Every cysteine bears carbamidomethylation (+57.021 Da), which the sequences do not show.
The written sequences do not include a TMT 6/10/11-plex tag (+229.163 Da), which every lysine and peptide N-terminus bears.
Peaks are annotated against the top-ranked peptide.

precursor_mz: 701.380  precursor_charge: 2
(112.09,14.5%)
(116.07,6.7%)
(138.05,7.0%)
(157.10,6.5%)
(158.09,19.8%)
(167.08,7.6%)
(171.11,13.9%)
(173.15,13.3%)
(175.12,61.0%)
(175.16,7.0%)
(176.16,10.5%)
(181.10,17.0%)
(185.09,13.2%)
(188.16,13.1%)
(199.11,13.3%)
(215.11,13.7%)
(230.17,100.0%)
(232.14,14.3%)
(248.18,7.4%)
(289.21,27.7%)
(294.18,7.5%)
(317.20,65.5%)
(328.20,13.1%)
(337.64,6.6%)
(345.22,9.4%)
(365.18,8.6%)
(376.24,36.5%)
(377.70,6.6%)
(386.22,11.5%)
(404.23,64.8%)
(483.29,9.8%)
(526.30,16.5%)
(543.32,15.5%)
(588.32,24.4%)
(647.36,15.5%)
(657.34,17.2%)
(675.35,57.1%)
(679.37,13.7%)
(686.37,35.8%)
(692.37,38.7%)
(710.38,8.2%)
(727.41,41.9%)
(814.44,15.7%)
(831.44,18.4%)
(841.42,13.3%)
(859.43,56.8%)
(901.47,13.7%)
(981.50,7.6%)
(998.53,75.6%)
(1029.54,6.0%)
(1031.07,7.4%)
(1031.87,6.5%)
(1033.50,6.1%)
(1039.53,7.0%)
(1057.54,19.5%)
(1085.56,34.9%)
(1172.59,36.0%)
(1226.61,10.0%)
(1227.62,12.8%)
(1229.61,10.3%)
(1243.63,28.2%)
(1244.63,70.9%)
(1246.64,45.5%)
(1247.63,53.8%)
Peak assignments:
175.12 y1 +R
232.14 y2 +G
345.22 y3 +L
543.32 y5 +PT
727.41 y7 +PS
814.44 y8 +S
901.47 y9 +S
998.53 y10 +P
1085.56 y11 +S
317.20 b1 +S
404.23 b2 +S
588.32 b4 +PS
675.35 b5 +S
859.43 b7 +PS
1057.54 b9 +PT
158.09 y1-NH3
215.11 y2-NH3
328.20 y3-NH3
526.30 y5-NH3
710.38 y7-NH3
981.50 y10-NH3
386.22 b2-H2O
657.34 b5-H2O
841.42 b7-H2O
1039.53 b9-H2O
289.21 a1
376.24 a2
647.36 a5
831.44 a7
1029.54 a9
692.37 prec-H2O++
157.10 internal-SP-CO
167.08 internal-SP-H2O
171.11 internal-LG
181.10 internal-PT-H2O
185.09 internal-SP
199.11 internal-PT
112.09 immonium R-NH3
230.17 intact tag
Top hit: SSPSSPSPTLGR - 99%
PTMs: only the fixed ones
Calculated monoisotopic mass: 1400.7462 Da
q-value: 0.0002
Source protein: Transmembrane protein 245 (Tmem245, B1AZA5)
Location: 323-334
Protein's organism: Mus musculus

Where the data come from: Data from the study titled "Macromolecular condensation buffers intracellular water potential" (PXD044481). Taxon: Mus musculus. Experimental condition: material: primary lung fibroblasts; tmt channels: control, hypoosmotic, hyperosmotic, low temperature, high temperature (duplicates) mixed in one run. Digestion of the proteins employed trypsin. Instrument = Q Exactive; fragmentation = HCD.